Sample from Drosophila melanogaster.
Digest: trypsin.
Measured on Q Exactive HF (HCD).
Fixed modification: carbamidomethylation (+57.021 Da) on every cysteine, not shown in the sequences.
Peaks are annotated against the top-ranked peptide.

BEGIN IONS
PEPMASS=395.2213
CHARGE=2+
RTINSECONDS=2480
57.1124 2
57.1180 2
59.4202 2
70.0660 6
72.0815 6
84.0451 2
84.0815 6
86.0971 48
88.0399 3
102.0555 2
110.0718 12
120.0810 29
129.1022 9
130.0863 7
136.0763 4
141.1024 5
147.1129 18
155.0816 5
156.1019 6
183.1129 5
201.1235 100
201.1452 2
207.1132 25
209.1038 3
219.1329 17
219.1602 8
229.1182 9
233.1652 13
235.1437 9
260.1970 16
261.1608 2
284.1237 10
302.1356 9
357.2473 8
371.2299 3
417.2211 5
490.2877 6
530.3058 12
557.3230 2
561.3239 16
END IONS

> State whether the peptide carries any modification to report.
No reportable modification.

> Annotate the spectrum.
E-H2O immonium = 84.0451; K-NH3 immonium = 84.0815; L/I immonium = 86.0971; a1 = 88.0399; E immonium = 102.0555; y1-H2O = 129.1022; y1-NH3 = 130.0863; y1 = 147.1129; a2 = 201.1235; b2 = 229.1182; y2 = 260.1970; internal ATE-H2O = 284.1237; internal ATE = 302.1356; y3-H2O = 371.2299; y4 = 490.2877; y5 = 561.3239

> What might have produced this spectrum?
DIATELK [strong, 90%]